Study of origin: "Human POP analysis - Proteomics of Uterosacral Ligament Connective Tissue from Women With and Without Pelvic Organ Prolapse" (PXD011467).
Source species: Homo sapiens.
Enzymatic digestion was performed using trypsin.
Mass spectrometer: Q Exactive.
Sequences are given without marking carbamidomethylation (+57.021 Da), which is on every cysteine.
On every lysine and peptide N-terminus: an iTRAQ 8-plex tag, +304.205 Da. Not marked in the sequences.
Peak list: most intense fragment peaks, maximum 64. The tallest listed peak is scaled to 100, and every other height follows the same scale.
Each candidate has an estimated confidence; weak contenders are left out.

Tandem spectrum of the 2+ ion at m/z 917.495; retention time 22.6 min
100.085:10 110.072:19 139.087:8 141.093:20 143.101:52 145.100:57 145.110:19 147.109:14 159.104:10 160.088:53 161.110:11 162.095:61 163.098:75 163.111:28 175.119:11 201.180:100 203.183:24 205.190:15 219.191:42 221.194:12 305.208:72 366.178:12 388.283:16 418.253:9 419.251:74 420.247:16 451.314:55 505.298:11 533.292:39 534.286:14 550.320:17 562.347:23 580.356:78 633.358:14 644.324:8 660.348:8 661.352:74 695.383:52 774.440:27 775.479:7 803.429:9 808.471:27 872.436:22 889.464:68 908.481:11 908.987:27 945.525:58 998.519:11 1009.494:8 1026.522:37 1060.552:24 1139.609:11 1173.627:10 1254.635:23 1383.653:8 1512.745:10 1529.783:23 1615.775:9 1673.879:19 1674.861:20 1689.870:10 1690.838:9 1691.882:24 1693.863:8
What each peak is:
451.314 → y1+
580.356 → y2+
695.383 → y3+
808.471 → y4+
945.525 → y5+
1060.552 → y6+
1173.627 → y7+
419.251 → b1+
533.292 → b2+
661.352 → b3+
774.440 → b4+
889.464 → b5+
1026.522 → b6+
1139.609 → b7+
1254.635 → b8+
1383.653 → b9+
562.347 → y2-H2O+
644.324 → b3-NH3+
872.436 → b5-NH3+
1009.494 → b6-NH3+
505.298 → a2+
633.358 → a3+
998.519 → a6+
908.481 → prec-H2O++
908.987 → prec-NH3++
110.072 → immonium H
305.208 → whole tag
Shortlist: {"NNQIDHIDEK": "99%"}
Mods: only the fixed ones; Molecular formula: C64[13C]14H128N22[15N]2O26; Calculated mass: 1832.9842 Da; Intensity explained: 51%; Cleavages seen: 9 of 9; Species: Homo sapiens